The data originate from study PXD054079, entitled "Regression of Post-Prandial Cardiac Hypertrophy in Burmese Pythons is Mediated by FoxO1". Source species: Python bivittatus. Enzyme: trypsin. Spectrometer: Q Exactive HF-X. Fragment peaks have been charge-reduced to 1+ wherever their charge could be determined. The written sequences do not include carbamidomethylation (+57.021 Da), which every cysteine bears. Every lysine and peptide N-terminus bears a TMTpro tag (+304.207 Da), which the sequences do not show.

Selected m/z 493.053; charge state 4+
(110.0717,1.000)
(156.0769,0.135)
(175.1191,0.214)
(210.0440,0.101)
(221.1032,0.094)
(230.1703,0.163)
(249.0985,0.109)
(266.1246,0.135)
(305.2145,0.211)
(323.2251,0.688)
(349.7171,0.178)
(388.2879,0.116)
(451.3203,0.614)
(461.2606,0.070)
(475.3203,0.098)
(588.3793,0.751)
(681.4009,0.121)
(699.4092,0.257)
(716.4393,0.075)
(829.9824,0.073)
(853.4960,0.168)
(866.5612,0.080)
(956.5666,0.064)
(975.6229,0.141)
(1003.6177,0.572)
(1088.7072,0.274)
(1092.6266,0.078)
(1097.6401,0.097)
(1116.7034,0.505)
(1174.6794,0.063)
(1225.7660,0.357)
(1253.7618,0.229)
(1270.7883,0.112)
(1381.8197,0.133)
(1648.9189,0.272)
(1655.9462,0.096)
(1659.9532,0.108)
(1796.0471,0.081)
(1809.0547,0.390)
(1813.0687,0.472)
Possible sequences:
1. EHKLHQHK, 0.50
2. EHKLQHHK, 0.25
Two adjacent residues could be the other way round.
Assigned peaks, taking the likeliest candidate:
110.0717,imm. H
588.3793,y2+
451.3203,y1+
1003.6177,b3+
1116.7034,b4+
1225.7660,a5+
1088.7072,a4+
699.4092,y3-NH3+
1253.7618,b5+
305.2145,whole tag
853.4960,y4+
975.6229,a3+
266.1246,int. HQ
1381.8197,b6+
716.4393,y3+